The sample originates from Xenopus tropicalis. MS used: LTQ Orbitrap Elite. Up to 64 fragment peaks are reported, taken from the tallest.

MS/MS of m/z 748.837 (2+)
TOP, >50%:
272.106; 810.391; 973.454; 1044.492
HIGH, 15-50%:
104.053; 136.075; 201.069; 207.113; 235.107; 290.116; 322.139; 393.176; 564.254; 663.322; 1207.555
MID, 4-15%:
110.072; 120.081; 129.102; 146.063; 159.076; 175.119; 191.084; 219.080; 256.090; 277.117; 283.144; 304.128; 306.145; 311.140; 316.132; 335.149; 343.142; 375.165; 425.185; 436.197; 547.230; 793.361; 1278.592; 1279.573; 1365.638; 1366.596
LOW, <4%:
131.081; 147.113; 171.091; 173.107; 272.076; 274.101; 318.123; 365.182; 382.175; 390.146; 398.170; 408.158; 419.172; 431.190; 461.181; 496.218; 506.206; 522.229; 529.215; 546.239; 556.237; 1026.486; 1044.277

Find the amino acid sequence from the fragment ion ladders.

The uncharged mass of the precursor at m/z 748.837 (2+) is 1495.659 Da.

The y-ion series, read from the C-terminus, with a start of 19.018 (water plus a proton):
y1 175.119: +156.101 = R
y2 335.149: +160.030 = C(+57.02)
y3 436.197: +101.048 = T
y4 564.254: +128.057 = Q
y5 663.322: +99.068 = V
y6 810.391: +147.069 = F
y7 973.454: +163.063 = Y
y8 1044.492: +71.038 = A
y9 1207.555: +163.063 = Y
y10 1278.592: +71.037 = A
Intact peptide (MH+) less the final y ion: 218.07 = possibly A + M(+15.99), or M + S

b series read N-terminus first; origin at a proton (1.007):
b2 219.080: +218.073 = possibly A + M(+15.99), or M + S
b3 290.116: +71.036 = A

That gives <gap 218.073>AYAYFVQTC[+57.0215]R; these steps do not settle the rest.

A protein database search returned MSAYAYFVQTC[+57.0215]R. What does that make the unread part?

- MS: calculated 218.073, observed 218.073
Whole peptide: calculated 1495.659 Da, measured 1495.659.

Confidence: confident
Fragment annotation: 973.454 y7, 1044.492 y8, 810.391 y6, 272.106 b3-H2O, 136.075 imm. Y, 663.322 y5, 1207.555 y9, 235.107 int(AY), 564.254 y4, 290.116 b3, 201.069 b2-H2O, 207.113 int(AY-CO), 322.139 int(SAY), 393.176 int(SAYA), 104.053 imm. M, 120.081 imm. F, 1278.592 y10, 175.119 y1, 436.197 y3, 219.080 b2, 191.084 a2, 306.145 int(AYA), 335.149 y2, 547.230 y4-NH3, 159.076 int(SA), 304.128 int(SAY-H2O), 283.144 int(YF-CO), 311.140 int(YF), 793.361 y6-NH3, 382.175 int(AYF), 318.123 y2-NH3, 419.172 y3-NH3, 398.170 int(YAY), 546.239 y4-H2O, 390.146 int(QTC[+57.0215]), 1026.486 y8-H2O, 131.081 int(SA-CO), 506.206 b5-H2O